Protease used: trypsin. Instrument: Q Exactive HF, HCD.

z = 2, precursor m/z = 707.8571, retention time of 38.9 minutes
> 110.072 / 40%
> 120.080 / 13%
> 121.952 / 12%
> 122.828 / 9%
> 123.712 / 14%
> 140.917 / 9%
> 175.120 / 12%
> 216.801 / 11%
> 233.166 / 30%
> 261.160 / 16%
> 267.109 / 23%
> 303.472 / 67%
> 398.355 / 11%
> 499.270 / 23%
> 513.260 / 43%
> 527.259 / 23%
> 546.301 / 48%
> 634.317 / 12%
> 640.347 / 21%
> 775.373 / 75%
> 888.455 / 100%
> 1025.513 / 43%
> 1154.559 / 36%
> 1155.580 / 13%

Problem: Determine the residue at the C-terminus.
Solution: That is arginine (R).

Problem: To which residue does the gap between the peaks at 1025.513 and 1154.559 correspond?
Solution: Subtraction gives 129.046, which matches the residue mass of glutamate (E) (129.043).

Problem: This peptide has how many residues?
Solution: A total of 12 residues.

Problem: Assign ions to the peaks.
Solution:
175.12	y1 +R
546.30	y5
775.37	y7 +ND
888.46	y8 +L
1025.51	y9 +H
513.26	y9++
1154.56	y10 +E
261.16	b2 +FL
527.26	b4 +EH
640.35	b5 +L
233.17	a2
499.27	a4
267.11	EH internal
110.07	H immonium
120.08	F immonium

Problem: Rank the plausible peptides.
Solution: FLEHLNDNGSLR
Est. probability: 0.99

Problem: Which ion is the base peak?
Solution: The ion y8 accounts for m/z 888.455: the last 8 residues (LNDNGSLR), charge 1+.